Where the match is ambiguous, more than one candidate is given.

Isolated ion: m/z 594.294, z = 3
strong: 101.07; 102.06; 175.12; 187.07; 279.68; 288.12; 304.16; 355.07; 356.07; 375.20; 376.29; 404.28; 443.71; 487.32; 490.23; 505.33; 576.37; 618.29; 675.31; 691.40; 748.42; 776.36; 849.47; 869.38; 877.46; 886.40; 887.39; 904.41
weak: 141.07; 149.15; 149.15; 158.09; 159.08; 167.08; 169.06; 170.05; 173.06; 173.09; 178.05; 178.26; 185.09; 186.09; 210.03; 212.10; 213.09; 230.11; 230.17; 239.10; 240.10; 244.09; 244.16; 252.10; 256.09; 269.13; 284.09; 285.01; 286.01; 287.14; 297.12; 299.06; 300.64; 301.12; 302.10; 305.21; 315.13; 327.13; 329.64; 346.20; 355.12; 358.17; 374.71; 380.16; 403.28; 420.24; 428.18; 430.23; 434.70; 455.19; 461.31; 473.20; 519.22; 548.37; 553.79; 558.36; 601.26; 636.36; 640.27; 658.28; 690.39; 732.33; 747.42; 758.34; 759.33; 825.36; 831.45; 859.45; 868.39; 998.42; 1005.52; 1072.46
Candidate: [TMTpro]-VTADGEQTGQDAER (0.99)
Modifications: a TMTpro tag on the N-terminus | Calculated monoisotopic mass: 1779.8560 Da | Intensity explained: 82% | Bonds covered: 13 of 13 | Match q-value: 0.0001 | Order not shown by the fragments: none
Peak labels: y6 at 675.31, y7 at 776.36, b5 at 748.42, b4 at 691.40, b1 at 404.28, b2 at 505.33, y3 at 375.20, b3 at 576.37, b6 at 877.46, y4 at 490.23, y8-NH3 at 887.39, y1 at 175.12, int AD at 187.07, y8 at 904.41, immonium E at 102.06, b2-H2O at 487.32, y5 at 618.29, a6 at 849.47, immonium Q at 101.07, y8-H2O^2+ at 443.71, a1 at 376.29, int TAD at 288.12, y2 at 304.16, y8-H2O at 886.40, b3-H2O at 558.36, y5-NH3 at 601.26, y6-NH3 at 658.28, int DGE-H2O at 284.09, int TG at 159.08, b6-H2O at 859.45, y2-NH3 at 287.14, tag ion at 305.21, a3 at 548.37, b7 at 1005.52, int DGE at 302.10, int GQ at 186.09, y4-NH3 at 473.20, int QT-H2O at 212.10, int DG at 173.06, int TG-H2O at 141.07, y7-NH3 at 759.33, y7-H2O at 758.34, int QD at 244.09, y1-NH3 at 158.09, int TA at 173.09, y5-H2O^2+ at 300.64, y3-NH3 at 358.17, int GQD at 301.12, int GEQ-H2O at 297.12, y6-NH3^2+ at 329.64, int GEQ at 315.13, y10-H2O at 1072.46, int QT at 230.11

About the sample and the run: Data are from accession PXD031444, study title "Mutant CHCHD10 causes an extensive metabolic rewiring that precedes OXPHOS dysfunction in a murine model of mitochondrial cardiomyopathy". This one is from Mus musculus. The sample: material: heart. Proteolysis: trypsin. Fragment spectra were generated by HCD and measured on Orbitrap Fusion Lumos.